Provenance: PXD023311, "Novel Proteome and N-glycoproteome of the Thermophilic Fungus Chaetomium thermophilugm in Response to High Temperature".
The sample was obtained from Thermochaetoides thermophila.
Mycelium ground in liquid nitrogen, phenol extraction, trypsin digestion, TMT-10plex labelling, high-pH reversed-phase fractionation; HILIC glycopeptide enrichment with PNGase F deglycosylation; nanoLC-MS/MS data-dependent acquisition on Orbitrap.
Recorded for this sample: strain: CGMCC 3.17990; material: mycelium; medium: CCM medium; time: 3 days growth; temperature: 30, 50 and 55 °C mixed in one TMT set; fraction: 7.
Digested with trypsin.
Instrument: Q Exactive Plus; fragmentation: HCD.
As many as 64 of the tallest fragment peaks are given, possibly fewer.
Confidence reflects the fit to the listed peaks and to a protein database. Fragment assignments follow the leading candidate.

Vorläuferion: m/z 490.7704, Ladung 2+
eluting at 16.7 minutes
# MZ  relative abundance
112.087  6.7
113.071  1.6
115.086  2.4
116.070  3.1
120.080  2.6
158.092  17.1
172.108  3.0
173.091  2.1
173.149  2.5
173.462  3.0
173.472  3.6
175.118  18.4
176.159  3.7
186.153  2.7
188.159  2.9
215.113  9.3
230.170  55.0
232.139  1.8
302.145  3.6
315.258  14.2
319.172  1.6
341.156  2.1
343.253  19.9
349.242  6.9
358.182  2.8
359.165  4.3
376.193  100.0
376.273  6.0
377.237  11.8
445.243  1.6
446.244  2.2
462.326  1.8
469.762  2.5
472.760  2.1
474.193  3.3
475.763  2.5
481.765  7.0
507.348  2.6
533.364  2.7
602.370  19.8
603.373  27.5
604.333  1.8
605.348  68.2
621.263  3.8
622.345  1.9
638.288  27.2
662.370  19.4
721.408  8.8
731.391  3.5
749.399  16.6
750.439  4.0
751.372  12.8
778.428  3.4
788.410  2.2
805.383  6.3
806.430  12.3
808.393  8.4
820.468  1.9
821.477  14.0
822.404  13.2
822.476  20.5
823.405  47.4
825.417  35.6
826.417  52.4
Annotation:
112.087 imm R-NH3
120.080 imm F
158.092 y(1)-NH3
175.118 y(1)
215.113 y(2)-NH3
230.170 cleaved tag
232.139 y(2)
302.145 y(3)-NH3
315.258 a(1)
319.172 y(3)
343.253 b(1)
358.182 y(4)-H2O
359.165 y(4)-NH3
376.193 y(4)
462.326 a(2)
474.193 y(5)-NH3
481.765 prec-H2O++
605.348 b(3)
621.263 y(6)-NH3
638.288 y(6)
662.370 b(4)
721.408 a(5)
731.391 b(5)-H2O
749.399 b(5)
778.428 a(6)
788.410 b(6)-H2O
806.430 b(6)
Top hit: [TMT6plex]-IFDGSGR (confidence 0.99)
Theoretical neutral mass: 979.5290 Da
Precursor mass error: -2.8 ppm
Intensity explained: 56%
Cleavages seen: 5 of 6
From protein: Vacuolar proton pump subunit B (CTHT_0005300, G0RY39)
Residues: 102-108
Organism: Chaetomium thermophilum
Neutral mass: 979.526 Da
Order not shown by the fragments: F2-D3